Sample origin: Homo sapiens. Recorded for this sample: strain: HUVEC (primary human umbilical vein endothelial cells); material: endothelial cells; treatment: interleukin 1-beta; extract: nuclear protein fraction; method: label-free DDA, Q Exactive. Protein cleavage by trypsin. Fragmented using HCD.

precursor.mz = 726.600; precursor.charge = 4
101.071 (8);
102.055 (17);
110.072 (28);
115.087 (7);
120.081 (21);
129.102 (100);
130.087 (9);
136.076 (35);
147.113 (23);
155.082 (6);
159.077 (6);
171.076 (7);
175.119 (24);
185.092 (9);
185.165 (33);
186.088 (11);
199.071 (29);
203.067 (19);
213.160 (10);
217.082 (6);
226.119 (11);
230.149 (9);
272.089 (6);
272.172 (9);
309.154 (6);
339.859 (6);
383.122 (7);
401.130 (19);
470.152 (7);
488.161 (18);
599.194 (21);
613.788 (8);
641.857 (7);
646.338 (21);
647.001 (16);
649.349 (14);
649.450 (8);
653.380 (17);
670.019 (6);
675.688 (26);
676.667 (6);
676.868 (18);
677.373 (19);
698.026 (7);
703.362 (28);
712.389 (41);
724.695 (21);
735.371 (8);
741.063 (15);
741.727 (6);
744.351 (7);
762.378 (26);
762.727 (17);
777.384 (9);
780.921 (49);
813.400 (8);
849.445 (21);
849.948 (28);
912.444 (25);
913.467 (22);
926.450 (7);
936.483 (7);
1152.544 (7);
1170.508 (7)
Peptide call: Q(+0.98)SSDSELMAQQHHAASAGLASAAGPARPR (likely, 75%); else QSSDSELMAQ(+0.98)QHHAASAGLASAAGPARPR (long shot, 10%)
Protein: SH3 and multiple ankyrin repeat domains protein 3 (SHANK3, Q9BYB0)
Location: 1511-1539
Observed mass: 2902.371 Da
Ion assignments, taking the likeliest candidate: 101.071 Imm-Q, 102.055 a1, 110.072 Imm-H, 175.119 y1, 199.071 b2-H2O, 217.082 b2, 226.119 internal-AGP, 272.172 y2, 401.130 b4-H2O, 488.161 b5-H2O, 653.380 y6, 675.688 y21 3+, 676.868 y15 2+, 677.373 y15 2+ iso1, 712.389 y16 2+, 780.921 y17 2+, 849.445 y18 2+, 849.948 y18 2+ iso1, 913.467 y19 2+, 936.483 y10-NH3